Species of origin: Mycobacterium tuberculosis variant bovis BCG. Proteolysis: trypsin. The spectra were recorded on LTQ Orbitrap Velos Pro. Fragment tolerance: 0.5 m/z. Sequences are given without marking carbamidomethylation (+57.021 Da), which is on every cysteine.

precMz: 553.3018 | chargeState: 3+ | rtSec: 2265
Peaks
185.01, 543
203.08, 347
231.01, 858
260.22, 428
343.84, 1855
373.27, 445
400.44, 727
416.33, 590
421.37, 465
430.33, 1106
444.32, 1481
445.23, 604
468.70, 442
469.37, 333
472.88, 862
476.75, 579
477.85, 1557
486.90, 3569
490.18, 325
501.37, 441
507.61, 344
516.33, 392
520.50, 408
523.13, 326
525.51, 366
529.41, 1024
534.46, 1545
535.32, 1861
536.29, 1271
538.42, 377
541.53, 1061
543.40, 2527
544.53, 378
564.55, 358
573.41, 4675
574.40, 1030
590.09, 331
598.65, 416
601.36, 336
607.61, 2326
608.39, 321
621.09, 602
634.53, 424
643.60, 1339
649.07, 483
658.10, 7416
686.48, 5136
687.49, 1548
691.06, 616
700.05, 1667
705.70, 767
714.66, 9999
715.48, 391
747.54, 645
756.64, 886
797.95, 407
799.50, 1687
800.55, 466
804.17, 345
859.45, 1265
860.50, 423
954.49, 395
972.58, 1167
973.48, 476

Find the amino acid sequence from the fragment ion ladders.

The precursor appears at m/z 553.3018 with charge 3+; its neutral mass is 1656.884 Da.

y ions in order from the C-terminus, measured from water plus a proton (19.018):
y2 260.22: +241.20 = a gap that may be K/Q + L/I (this step gives no order)
y3 373.27: +113.05 = L/I
y4 444.32: +71.05 = A
y5 573.41: +129.09 = E
y6 686.48: +113.07 = L/I
y7 799.50: +113.02 = L/I
From: last y ion; to: whole peptide (MH+); difference: 858.39 = residues not identified by this step

b ladder, read from the N-terminal end, beginning with a proton (1.007):
b2 231.01: +230.00 = a gap that may be D + D, or E + T, or M + V (this step gives no order)
b ion 601.36: +370.35 = residues not identified by this step
b ion 859.45: +258.09 = a gap consistent with E + E
b ion 972.58: +113.13 = L/I

These steps get as far as [230.00 Da][370.35 Da][258.09 Da]LLEAL[241.20 Da], leaving the gaps open. I and L are not distinguished.

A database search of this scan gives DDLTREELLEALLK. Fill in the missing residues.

The gap of 230.00 is DD, calculated 230.054.
The gap of 370.35 is LTR, calculated 370.233.
The gap of 258.09 is EE, calculated 258.085.
The gap of 241.20 is LK, calculated 241.179.
Peptide mass: 1656.893 Da (calculated).

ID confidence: almost certain, 99%
Peak assignments:
y(2) +LK: 260.22
y(3) +L: 373.27
y(4) +A: 444.32
y(5) +E: 573.41
y(6) +L: 686.48
y(6)^2: 343.84
y(7) +L: 799.50
y(7)^2: 400.44
y(9)^2 +EE: 529.41
y(10)^2 +R: 607.61
y(11)^2 +T: 658.10
y(12)^2 +L: 714.66
b(2) +DD: 231.01
b(5) +LTR: 601.36
b(7) +EE: 859.45
b(7)^2: 430.33
b(8) +L: 972.58
b(8)^2: 486.90
b(9)^2 +L: 543.40
b(11)^2 +EA: 643.60
b(12)^2 +L: 700.05
b(13)^2 +L: 756.64
b(8)-18: 954.49
b(8)-18^2: 477.85
b(9)-18^2: 534.46
a(2): 203.08
y(5) isotope: 574.40
y(6) isotope: 687.49
y(7) isotope: 800.55
b(7) isotope: 860.50
b(8) isotope: 973.48